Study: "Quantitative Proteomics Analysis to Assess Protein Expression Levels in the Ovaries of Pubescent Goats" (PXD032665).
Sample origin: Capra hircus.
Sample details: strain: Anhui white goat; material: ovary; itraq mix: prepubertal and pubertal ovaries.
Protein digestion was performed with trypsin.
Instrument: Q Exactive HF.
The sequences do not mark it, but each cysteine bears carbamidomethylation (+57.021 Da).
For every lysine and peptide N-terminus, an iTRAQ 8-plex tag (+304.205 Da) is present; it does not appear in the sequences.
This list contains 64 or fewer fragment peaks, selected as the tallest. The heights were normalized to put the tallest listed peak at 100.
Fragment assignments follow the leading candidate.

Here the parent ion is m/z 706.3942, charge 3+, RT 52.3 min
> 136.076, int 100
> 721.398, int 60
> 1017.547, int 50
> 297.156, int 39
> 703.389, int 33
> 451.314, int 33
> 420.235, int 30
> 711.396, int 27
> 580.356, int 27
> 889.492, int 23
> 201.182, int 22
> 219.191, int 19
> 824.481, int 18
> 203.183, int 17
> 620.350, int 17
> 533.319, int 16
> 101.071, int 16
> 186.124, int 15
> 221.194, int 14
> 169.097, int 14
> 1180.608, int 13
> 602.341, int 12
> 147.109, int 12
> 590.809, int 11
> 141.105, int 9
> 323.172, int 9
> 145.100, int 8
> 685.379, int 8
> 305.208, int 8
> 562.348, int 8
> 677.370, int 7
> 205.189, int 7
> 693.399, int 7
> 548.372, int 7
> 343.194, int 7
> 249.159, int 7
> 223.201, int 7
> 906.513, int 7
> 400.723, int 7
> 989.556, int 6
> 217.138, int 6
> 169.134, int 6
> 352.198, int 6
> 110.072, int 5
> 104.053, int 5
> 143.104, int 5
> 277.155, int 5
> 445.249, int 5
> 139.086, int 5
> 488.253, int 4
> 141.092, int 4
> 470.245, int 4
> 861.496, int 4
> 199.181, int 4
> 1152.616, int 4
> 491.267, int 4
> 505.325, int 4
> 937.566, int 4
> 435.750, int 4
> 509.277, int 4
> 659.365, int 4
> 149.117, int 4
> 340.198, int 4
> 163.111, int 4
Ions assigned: y1 = 451.31; y2 = 580.36; y3 = 711.40; y4 = 824.48; y5 = 937.57; b1 = 420.24; b2 = 533.32; b3 = 620.35; b4 = 721.40; b6 = 889.49; b7 = 1017.55; b8 = 1180.61; y2-H2O = 562.35; b3-H2O = 602.34; b4-H2O = 703.39; a2 = 505.33; a4 = 693.40; a6 = 861.50; a7 = 989.56; a8 = 1152.62; internal PA = 169.10; internal PAQ = 297.16; imm(Q) = 101.07; imm(M) = 104.05; imm(Y) = 136.08; intact tag = 305.21
Putative peptide: DLSTPAQYLLMEK [99%]
Elemental formula: C81[13C]14H157N21[15N]2O28S
Calculated mass: 2116.1700 Da
Error: -4.3 ppm
Explained intensity: 67%
Cleavages seen: 11 of 12
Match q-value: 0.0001
Species: Capra hircus
Order taken from the database: P5-A6